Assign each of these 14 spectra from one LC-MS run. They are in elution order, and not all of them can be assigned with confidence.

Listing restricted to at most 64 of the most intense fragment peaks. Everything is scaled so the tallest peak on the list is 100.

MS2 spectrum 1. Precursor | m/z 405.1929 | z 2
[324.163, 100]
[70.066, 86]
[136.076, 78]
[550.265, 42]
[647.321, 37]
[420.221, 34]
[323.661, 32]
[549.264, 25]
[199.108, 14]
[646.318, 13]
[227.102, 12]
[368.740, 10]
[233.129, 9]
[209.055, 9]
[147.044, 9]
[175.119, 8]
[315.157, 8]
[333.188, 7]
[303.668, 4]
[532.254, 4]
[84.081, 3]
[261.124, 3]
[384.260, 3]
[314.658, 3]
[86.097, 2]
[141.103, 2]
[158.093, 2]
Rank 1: M[Oxidation]LESSAR - 75%
Precursor neutral mass: 808.371 Da
Fragment annotation: 86.097 -> imm(L/I) | 158.093 -> y1-NH3 | 175.119 -> y1 | 261.124 -> b2 | 333.188 -> y3 | 420.221 -> y4 | 549.264 -> y5

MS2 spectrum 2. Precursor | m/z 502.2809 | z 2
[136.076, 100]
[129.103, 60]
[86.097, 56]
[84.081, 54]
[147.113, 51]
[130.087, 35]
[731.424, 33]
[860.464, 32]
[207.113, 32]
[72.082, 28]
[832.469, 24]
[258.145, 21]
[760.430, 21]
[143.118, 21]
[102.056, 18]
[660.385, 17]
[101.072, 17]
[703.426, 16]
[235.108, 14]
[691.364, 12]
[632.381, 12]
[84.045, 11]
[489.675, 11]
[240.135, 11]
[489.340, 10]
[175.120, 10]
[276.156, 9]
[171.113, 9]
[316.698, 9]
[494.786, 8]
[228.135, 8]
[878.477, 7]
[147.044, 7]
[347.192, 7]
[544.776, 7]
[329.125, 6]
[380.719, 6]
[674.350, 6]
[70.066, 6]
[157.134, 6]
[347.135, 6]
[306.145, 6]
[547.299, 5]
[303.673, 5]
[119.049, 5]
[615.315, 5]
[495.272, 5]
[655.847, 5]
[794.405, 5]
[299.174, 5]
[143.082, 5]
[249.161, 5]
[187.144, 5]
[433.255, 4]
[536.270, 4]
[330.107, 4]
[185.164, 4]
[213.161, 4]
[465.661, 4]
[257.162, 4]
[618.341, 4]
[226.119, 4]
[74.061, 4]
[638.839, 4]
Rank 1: none found
Precursor neutral mass: 1002.547 Da

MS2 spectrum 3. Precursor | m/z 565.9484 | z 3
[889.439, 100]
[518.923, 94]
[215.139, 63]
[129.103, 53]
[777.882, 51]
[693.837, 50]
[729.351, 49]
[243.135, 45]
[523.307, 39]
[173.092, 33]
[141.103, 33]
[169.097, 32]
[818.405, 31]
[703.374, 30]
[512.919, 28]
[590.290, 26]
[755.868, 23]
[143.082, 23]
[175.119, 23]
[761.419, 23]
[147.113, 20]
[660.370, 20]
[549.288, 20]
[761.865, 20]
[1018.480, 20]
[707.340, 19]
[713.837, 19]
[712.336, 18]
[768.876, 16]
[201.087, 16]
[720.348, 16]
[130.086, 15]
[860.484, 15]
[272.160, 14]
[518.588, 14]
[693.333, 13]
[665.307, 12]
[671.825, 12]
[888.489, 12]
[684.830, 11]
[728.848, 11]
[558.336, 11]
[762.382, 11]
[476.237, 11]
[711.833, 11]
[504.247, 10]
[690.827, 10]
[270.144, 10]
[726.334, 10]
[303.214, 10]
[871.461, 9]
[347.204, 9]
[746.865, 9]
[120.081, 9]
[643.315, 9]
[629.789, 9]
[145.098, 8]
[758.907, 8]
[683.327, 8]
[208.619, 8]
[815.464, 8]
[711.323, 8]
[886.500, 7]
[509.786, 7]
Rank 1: unidentified
Precursor neutral mass: 1694.823 Da
A peptide near this m/z would explain some peaks: LEADLNETAR/2 at m/z 566.29, with 175.119 -> y1 | 243.135 -> b2 | 347.204 -> y3 | 590.290 -> y5 | 703.374 -> y6 | 818.405 -> y7 | 889.439 -> y8 | 1018.480 -> y9

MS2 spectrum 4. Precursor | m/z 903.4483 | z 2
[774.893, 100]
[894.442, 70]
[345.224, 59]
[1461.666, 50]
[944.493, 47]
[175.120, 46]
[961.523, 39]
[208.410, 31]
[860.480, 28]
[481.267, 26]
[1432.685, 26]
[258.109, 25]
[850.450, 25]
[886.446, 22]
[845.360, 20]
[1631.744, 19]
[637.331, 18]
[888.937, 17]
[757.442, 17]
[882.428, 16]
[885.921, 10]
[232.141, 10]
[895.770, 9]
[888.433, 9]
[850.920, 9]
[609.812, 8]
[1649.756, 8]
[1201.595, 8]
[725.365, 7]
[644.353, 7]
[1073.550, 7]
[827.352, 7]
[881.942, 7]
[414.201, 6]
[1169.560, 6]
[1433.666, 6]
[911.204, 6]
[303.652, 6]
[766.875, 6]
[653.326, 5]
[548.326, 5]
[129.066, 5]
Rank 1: unidentified
Precursor neutral mass: 1804.882 Da

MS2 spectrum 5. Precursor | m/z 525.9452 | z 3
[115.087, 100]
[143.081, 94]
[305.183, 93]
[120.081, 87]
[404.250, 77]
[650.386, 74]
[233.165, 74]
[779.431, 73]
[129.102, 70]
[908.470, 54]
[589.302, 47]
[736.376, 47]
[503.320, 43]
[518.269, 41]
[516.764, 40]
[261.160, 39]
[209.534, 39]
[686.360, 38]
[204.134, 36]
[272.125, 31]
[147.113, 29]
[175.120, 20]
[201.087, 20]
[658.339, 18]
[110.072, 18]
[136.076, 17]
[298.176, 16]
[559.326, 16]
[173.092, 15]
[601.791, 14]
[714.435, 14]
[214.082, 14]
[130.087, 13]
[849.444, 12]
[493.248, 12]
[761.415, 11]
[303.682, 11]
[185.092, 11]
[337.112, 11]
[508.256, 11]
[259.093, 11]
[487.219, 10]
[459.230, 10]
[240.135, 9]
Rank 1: LFIGDSKEPAAYHK - 98%
PTMs: none
Molecular formula: C73H110N18O21
Backbone bonds with an ion: 7 of 13
Precursor neutral mass: 1574.814 Da
Order not shown by the fragments: L1-F2, G4-K7, A11-H13
Fragment annotation: 110.072 -> imm(H) | 120.081 -> imm(F) | 129.102 -> y1-H2O | 130.087 -> y1-NH3 | 136.076 -> imm(Y) | 147.113 -> y1 | 233.165 -> a2 | 240.135 -> int(PAA) | 261.160 -> b2 | 518.269 -> y4 | 589.302 -> y5 | 601.791 -> y11 2+ | 658.339 -> y12 2+ | 686.360 -> y6 | 761.415 -> b7

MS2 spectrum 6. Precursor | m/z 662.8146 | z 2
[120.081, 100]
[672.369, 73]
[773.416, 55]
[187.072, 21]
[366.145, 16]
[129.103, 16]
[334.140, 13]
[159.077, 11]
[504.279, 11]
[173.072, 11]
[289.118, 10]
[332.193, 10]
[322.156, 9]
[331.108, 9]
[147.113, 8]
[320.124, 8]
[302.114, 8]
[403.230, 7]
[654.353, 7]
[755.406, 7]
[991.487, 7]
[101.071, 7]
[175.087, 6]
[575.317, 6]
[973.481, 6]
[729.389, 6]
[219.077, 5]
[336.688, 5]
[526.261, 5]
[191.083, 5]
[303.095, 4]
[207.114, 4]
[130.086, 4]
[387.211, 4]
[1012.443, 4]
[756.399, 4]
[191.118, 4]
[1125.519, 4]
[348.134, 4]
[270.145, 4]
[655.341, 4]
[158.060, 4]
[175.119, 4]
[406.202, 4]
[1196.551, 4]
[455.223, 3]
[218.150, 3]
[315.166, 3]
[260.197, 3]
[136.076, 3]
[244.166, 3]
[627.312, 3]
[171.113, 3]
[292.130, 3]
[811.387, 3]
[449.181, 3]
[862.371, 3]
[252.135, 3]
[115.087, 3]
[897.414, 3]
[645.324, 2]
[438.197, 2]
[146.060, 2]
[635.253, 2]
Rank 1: AAGLVYPC[Carbamidomethyl]GC[Carbamidomethyl]TR - 25%
Precursor neutral mass: 1323.615 Da
Fragment annotation: 115.087 -> a2 | 136.076 -> imm(Y) | 175.119 -> y1 | 575.317 -> b6 | 654.353 -> b7-H2O | 672.369 -> b7 | 1012.443 -> y8 | 1125.519 -> y9

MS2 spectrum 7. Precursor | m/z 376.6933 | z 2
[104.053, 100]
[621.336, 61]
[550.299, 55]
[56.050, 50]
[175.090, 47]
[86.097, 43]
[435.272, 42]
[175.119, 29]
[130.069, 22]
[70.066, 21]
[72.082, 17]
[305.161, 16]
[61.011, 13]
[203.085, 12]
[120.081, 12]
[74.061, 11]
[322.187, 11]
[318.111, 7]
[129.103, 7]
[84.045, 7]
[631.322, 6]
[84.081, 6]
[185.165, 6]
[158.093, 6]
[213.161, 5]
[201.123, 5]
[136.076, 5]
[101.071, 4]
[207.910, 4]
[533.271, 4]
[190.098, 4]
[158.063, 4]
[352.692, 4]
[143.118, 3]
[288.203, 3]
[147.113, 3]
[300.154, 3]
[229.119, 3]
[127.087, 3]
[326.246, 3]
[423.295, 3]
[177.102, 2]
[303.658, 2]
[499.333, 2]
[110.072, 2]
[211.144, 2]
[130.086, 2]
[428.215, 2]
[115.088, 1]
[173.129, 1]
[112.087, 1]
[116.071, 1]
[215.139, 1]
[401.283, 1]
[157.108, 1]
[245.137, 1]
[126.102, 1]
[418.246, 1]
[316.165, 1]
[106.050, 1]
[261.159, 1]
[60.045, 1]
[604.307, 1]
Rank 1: MAGGAAFK - 25%
Precursor neutral mass: 751.372 Da
Fragment annotation: 84.081 -> imm(K-NH3) | 104.053 -> imm(M) | 120.081 -> imm(F) | 129.103 -> y1-H2O | 130.086 -> y1-NH3 | 147.113 -> y1 | 175.090 -> a2 | 203.085 -> b2 | 418.246 -> y4-H2O | 533.271 -> y6-NH3 | 550.299 -> y6 | 604.307 -> y7-NH3 | 621.336 -> y7

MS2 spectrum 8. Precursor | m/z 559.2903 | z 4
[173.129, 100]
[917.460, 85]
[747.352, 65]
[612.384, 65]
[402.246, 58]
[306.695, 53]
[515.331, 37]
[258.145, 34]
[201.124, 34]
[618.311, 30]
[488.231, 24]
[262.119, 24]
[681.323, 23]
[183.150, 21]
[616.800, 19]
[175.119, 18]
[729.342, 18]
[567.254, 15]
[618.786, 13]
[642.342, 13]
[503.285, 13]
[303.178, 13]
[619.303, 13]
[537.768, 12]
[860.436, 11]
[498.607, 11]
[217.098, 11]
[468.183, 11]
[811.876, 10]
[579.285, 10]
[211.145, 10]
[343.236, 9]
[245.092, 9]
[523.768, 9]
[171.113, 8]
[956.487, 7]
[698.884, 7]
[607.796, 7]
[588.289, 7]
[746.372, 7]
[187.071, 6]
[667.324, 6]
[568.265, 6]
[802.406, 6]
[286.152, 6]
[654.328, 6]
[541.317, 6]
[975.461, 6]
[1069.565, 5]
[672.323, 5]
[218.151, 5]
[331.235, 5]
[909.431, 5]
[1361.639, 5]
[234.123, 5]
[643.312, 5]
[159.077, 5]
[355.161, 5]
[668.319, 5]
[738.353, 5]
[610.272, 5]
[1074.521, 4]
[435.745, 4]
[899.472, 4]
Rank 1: HSDQVIDGTVILSVDNHKEK - 60%; else DAFGTAKMRALFSDHALVQR - 20%
Precursor neutral mass: 2233.132 Da
Fragment annotation, taking the likeliest candidate: 258.145 -> y2-H2O | 468.183 -> b4 | 541.317 -> y4 | 567.254 -> b5 | 956.487 -> y8 | 1069.565 -> y9
Probably co-isolated: SLGIEDGDLAK/2 at m/z 559.29, with 201.124 -> b2 | 218.151 -> y2 | 331.235 -> y3 | 503.285 -> y5 | 618.311 -> y6 | 672.323 -> b7 | 747.352 -> y7 | 860.436 -> y8 | 917.460 -> y9

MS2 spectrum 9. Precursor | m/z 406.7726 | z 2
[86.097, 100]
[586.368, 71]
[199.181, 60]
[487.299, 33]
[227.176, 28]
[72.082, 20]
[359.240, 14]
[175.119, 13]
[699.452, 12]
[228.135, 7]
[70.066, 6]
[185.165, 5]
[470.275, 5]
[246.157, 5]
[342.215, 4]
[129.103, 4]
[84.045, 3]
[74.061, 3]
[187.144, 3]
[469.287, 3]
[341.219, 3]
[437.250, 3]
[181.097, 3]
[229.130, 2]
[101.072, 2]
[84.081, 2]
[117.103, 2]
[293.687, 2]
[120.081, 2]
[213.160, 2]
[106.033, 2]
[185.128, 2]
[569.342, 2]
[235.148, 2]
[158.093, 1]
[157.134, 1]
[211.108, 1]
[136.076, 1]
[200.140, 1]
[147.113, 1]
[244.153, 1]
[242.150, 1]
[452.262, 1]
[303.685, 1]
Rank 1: LLVQLAR - 90%
PTMs: none
Molecular formula: C37H69N11O9
Backbone bonds with an ion: 6 of 6
Precursor neutral mass: 811.531 Da
Order not shown by the fragments: none
Fragment annotation: 72.082 -> imm(V) | 84.045 -> imm(Q-NH3) | 86.097 -> imm(L/I) | 101.072 -> imm(Q) | 157.134 -> int(LA-CO) | 158.093 -> y1-NH3 | 175.119 -> y1 | 185.128 -> int(LA) | 185.165 -> int(LV-CO) | 199.181 -> a2 | 200.140 -> int(VQ-CO) | 213.160 -> int(LV) | 227.176 -> b2 | 228.135 -> int(VQ) | 229.130 -> y2-NH3 | 242.150 -> int(QL) | 244.153 -> y4 2+ | 246.157 -> y2 | 293.687 -> y5 2+ | 341.219 -> int(LVQ) | 342.215 -> y3-NH3 | 359.240 -> y3 | 469.287 -> y4-H2O | 470.275 -> y4-NH3 | 487.299 -> y4 | 569.342 -> y5-NH3 | 586.368 -> y5 | 699.452 -> y6

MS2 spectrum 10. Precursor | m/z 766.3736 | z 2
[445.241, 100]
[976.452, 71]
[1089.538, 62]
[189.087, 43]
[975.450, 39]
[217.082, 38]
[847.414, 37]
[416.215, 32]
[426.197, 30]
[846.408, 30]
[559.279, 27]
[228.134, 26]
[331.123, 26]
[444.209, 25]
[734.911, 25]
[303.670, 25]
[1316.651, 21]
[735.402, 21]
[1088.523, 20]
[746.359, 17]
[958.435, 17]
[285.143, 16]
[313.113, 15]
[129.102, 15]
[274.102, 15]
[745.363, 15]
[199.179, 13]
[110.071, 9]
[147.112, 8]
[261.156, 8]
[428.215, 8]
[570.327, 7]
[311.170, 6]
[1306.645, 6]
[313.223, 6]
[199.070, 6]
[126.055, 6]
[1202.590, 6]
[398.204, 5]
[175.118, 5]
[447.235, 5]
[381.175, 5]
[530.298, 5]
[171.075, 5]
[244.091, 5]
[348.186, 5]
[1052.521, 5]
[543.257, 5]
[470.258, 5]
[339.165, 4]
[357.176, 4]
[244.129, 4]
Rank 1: none found
Precursor neutral mass: 1530.733 Da

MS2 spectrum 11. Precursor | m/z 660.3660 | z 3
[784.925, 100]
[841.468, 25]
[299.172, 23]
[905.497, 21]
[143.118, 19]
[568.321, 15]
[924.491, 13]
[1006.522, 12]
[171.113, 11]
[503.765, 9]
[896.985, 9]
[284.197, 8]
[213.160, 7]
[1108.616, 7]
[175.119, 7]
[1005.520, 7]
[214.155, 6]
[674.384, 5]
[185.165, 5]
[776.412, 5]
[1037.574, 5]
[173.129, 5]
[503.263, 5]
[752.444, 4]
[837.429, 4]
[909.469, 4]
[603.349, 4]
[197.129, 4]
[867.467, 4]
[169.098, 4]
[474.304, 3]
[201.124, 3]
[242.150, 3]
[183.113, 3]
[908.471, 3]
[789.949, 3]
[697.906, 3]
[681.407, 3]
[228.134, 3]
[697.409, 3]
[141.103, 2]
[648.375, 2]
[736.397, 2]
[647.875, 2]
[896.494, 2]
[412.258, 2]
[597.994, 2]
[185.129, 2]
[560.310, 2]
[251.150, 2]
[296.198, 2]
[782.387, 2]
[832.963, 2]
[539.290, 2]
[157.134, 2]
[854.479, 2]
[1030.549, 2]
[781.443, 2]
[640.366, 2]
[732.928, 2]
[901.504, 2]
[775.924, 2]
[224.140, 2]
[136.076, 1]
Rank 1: unknown
Precursor neutral mass: 1978.076 Da
A peptide near this m/z would explain some peaks: VLALGDALPAPQR/2 at m/z 660.89, with 175.119 -> y1 | 213.160 -> b2 | 284.197 -> b3 | 568.321 -> y5 | 640.366 -> b7 | 681.407 -> y6 | 752.444 -> y7 | 867.467 -> y8 | 924.491 -> y9 | 1037.574 -> y10 | 1108.616 -> y11

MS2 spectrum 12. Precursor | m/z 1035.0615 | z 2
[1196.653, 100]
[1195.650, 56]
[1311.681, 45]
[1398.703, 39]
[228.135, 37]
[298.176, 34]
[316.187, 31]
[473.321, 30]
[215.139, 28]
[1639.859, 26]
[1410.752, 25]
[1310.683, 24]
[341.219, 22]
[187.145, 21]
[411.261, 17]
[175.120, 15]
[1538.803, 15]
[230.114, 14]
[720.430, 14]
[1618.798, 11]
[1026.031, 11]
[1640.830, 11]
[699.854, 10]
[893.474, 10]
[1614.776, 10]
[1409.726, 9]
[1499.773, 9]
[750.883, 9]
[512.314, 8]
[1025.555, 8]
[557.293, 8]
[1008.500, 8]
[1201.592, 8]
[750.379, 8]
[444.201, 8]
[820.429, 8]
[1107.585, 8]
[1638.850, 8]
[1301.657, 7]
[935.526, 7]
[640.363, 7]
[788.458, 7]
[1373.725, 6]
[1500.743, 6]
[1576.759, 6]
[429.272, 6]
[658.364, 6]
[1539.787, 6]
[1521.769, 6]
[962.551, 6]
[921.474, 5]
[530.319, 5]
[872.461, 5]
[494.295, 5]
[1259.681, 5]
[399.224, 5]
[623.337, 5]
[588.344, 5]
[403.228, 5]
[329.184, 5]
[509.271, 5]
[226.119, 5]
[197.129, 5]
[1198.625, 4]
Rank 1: no peptide assigned
Precursor neutral mass: 2068.108 Da

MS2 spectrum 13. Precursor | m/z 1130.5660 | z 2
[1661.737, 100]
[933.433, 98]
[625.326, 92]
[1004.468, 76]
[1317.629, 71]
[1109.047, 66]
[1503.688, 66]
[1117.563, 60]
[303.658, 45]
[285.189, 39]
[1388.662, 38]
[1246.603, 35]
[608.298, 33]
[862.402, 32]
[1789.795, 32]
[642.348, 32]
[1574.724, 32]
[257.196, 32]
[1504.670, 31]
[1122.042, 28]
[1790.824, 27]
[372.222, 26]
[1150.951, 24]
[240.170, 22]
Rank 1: unknown
Precursor neutral mass: 2259.117 Da

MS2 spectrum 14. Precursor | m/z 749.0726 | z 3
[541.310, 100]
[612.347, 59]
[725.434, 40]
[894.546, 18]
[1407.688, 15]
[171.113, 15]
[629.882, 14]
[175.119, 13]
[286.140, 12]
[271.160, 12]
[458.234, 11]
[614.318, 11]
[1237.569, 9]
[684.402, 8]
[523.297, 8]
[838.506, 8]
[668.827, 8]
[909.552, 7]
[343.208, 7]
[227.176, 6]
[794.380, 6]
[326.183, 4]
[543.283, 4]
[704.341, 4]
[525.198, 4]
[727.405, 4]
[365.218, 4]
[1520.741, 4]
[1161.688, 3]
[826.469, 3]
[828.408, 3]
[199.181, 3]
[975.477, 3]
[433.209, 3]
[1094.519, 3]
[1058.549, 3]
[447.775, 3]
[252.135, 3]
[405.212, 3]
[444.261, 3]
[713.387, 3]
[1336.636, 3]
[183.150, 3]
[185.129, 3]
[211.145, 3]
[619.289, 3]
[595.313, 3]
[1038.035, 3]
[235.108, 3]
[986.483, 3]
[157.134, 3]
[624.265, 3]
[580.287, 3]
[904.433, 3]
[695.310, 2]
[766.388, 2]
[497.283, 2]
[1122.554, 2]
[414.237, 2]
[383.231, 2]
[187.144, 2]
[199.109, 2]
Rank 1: AVDFFDVKGDLEALLAPVAVR - 85%
PTMs: none
Molecular formula: C104H165N25O30
Backbone bonds with an ion: 11 of 20
Precursor neutral mass: 2244.196 Da
Order not shown by the fragments: A1-V2, K8-D10, L11-E12, L15-V20
Fragment annotation: 171.113 -> b2 | 175.119 -> y1 | 286.140 -> b3 | 405.212 -> a4 | 433.209 -> b4 | 580.287 -> b5 | 668.827 -> b12 2+ | 695.310 -> b6 | 704.341 -> b13 2+ | 794.380 -> b7 | 1094.519 -> b10 | 1336.636 -> b12 | 1407.688 -> b13 | 1520.741 -> b14

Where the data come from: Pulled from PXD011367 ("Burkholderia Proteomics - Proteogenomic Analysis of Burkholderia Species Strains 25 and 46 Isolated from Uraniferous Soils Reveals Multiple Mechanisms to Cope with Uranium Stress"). organism=Burkholderia sp. H5.7(2011). Experimental condition: strain: SRS-46; genome: SAMN08567954; material: cells; treatment: untreated (no uranium); dose: 0 µM uranium; time: 1 day; medium: 4 M medium with 0.04% yeast extract. The protease used was trypsin. Recorded on Q Exactive.